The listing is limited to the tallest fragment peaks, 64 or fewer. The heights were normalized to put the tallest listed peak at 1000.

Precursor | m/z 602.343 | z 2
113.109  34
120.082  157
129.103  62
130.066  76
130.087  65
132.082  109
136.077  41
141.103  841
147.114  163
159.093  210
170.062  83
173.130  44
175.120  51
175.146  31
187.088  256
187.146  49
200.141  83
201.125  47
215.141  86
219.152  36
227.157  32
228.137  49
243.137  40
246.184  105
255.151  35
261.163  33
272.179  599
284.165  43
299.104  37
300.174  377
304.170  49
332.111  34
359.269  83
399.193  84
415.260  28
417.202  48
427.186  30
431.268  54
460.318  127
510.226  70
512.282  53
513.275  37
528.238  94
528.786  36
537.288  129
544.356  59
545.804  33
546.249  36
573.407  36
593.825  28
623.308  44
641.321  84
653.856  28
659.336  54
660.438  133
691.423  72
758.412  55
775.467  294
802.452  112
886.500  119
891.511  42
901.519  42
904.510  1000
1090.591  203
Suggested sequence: LWEDSLTLVK (confidence 99%)
Formula: C56H90N12O17 | Bond coverage: 9 of 9 | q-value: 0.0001 | Neutral mass: 1202.671 Da | Residues whose order the peaks leave open: none
Fragment annotation: 904.510 y8; 272.179 a2; 300.174 b2; 775.467 y7; 159.093 immonium W; 1090.591 y9; 147.114 y1; 660.438 y6; 537.288 y9-NH3(2+); 460.318 y4; 886.500 y8-H2O; 246.184 y2; 215.141 internal LT; 359.269 y3; 130.087 y1-NH3; 129.103 y1-H2O; 187.146 internal LT-CO; 417.202 internal DSLT; 201.125 internal SL; 173.130 internal SL-CO; 573.407 y5; 332.111 internal EDS; 545.804 y9(2+); 593.825 prec-NH3(2+); 415.260 internal SLTL

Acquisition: Proteins were digested with trypsin. Which instrument and fragmentation? Orbitrap Fusion and HCD.